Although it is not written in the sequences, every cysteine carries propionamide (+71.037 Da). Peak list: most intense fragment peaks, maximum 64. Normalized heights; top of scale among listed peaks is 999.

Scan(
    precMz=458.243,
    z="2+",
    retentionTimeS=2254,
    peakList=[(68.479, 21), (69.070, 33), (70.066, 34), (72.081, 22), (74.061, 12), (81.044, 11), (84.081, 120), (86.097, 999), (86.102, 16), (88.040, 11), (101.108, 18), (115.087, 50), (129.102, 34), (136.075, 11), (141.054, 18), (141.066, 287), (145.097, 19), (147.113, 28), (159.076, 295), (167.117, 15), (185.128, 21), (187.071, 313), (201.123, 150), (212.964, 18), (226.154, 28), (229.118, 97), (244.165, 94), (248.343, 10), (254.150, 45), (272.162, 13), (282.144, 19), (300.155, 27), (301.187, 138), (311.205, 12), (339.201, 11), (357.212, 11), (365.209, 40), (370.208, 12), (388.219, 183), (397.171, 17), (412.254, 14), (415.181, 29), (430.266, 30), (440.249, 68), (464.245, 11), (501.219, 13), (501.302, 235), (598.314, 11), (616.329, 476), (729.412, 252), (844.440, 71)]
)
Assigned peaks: {"147.113": "y1 +K", "244.165": "y2 +P", "301.187": "y3 +G", "388.219": "y4 +S", "501.302": "y5 +I", "616.329": "y6 +D", "729.412": "y7 +I", "365.209": "y7²⁺", "844.440": "y8 +D", "187.071": "b2 +AD", "300.155": "b3 +I", "415.181": "b4 +D", "129.102": "y1-H2O", "226.154": "y2-H2O", "370.208": "y4-H2O", "598.314": "y6-H2O", "282.144": "b3-H2O", "397.171": "b4-H2O", "159.076": "a2", "272.162": "a3", "201.123": "internal IS", "229.118": "internal DI", "70.066": "imm(P)", "84.081": "imm(K-NH3)", "86.097": "imm(L/I)", "88.040": "imm(D)", "101.108": "imm(K)"}
Hits:
#1 ADIDISGPK (secure)
Modified residues: none | Calculated mass: 914.4709 Da | Intensity explained: 83% | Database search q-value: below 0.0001 | Organism: Bos taurus | Neutral mass: 914.471 Da | Order not shown by the fragments: none

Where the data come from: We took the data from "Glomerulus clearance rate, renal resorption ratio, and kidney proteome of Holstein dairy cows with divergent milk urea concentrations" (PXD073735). Origin (species): Bos taurus. The sample: strain: German Holstein; material: kidney cortex and medulla; medium: total mixed ration, 15% crude protein. Peptides were produced with trypsin as the protease. Spectra were acquired on Q Exactive HF.